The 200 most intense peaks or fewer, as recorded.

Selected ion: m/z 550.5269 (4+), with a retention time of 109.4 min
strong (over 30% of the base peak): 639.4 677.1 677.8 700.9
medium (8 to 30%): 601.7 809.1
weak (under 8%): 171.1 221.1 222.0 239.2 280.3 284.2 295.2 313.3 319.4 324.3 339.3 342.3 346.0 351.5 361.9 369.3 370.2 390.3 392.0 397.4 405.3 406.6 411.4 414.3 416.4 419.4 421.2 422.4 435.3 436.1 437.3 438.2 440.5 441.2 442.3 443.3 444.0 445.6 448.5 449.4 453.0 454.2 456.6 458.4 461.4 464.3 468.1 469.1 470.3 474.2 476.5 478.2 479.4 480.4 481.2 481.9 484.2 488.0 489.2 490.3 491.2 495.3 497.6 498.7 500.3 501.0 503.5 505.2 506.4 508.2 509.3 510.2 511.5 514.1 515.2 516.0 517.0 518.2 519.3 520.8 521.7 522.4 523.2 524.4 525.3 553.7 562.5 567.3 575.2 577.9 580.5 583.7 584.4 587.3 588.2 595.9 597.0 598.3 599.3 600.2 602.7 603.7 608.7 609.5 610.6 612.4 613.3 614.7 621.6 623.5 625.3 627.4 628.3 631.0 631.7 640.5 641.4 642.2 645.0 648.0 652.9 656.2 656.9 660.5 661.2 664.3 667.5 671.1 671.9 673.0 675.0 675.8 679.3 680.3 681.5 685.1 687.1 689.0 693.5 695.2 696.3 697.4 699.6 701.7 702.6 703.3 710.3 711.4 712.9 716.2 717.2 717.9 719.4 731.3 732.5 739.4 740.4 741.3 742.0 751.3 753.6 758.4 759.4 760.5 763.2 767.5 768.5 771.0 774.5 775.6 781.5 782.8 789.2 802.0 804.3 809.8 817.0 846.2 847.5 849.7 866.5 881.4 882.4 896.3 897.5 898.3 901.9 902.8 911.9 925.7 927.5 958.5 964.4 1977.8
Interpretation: VAILWHEMWHEGLEEASR[Label:13C(6)]
ID confidence: 0.99
Other candidates: n/a
Modified residues: a heavy SILAC label on R18
Elemental formula: C93[13C]6H145N27O28S
Theoretical neutral mass: 2198.0674 Da
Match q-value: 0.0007
From protein: Serine/threonine-protein kinase mTOR (MTOR, P42345)
Taxon: Homo sapiens
Order taken from the database: M8-H10, G12-E14, E15-R18
Matched peaks: 468.1 (y4), 639.4 (y15^3), 675.8 (y11^2), 677.1 (y16^3), 700.9 (y17^3), 740.4 (y12^2), 767.5 (y7), 768.5 (y7 isotope), 809.1 (y13^2), 866.5 (b14^2), 896.3 (y8), 901.9 (y14^2)

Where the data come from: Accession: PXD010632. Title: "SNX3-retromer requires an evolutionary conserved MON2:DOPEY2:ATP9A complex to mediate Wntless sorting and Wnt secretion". The material is from Homo sapiens. The sample: strain: RPE-1; material: cell lysate; extract: GFP nanotrap immunoprecipitation; silac channels: GFP (light), GFP-SNX3 (medium), GFP-SNX12 (heavy). The proteins had been digested by trypsin. Run on LTQ Orbitrap Velos, fragmented with CID. Fragment m/z values are accurate only to about 0.5.